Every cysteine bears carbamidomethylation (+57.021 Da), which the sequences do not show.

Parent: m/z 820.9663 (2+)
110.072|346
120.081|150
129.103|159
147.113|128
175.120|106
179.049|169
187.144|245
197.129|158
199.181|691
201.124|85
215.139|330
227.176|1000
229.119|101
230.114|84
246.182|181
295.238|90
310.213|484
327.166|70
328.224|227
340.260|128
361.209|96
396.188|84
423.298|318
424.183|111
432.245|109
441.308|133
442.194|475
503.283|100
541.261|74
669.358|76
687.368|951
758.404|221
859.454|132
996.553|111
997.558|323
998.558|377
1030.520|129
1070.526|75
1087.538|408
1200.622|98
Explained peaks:
129.103 → y1-H2O
147.113 → y1
187.144 → LT-CO internal
197.129 → LT-H2O internal
199.181 → a2
215.139 → LT internal
227.176 → b2
230.114 → SAA internal
246.182 → y2
310.213 → LLT-H2O internal
327.166 → APSA internal
328.224 → LLT internal
340.260 → b3
361.209 → y3
423.298 → b4-H2O
432.245 → y4
441.308 → b4
442.194 → PSAAD internal
503.283 → y5
541.261 → PSAADV internal
669.358 → y7-H2O
687.368 → y7
758.404 → y8
859.454 → y9
1030.520 → y11
1087.538 → y12
1200.622 → y13
Sequences that fit:
* LLLTLGGNTAPSAADVK (confident, 99%)
Molecular formula: C72H125N19O24
Calculated monoisotopic mass: 1639.9145 Da
Error: +2.2 ppm
Taxon: Neurospora crassa
Cleavage: one end was not made by the enzyme
Stretches of unproven order: G7-N8, P11-S12

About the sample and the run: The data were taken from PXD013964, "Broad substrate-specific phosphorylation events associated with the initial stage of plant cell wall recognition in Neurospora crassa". The sample was taken from Neurospora crassa. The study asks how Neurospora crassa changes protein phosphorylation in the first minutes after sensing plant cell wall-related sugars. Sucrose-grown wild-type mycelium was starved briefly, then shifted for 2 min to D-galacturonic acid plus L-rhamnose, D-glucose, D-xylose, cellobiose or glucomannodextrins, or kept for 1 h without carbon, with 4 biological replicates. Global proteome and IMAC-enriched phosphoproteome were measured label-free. enzyme=trypsin. Instrument: Q Exactive.